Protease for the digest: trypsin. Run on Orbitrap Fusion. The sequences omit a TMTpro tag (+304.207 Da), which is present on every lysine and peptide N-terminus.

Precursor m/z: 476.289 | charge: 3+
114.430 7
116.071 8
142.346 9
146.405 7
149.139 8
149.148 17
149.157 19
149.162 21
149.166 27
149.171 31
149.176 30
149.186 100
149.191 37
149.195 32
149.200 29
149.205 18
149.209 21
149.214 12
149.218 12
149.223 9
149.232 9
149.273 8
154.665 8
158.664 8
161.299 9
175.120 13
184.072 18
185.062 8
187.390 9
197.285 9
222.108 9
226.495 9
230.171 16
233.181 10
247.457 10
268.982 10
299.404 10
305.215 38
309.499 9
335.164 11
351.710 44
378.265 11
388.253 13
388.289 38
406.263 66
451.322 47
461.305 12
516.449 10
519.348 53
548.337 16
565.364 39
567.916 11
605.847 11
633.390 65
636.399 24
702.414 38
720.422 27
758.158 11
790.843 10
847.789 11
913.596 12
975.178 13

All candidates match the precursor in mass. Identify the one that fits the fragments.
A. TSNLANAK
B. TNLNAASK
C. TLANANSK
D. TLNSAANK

Pick D, TLNSAANK.

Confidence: confident, 99%
Peak assignments: 305.215 tag ion | 378.265 a1 | 406.263 b1 | 451.322 y1 | 519.348 b2 | 548.337 y2-NH3 | 565.364 y2 | 633.390 b3 | 636.399 y3 | 702.414 b4-H2O | 720.422 b4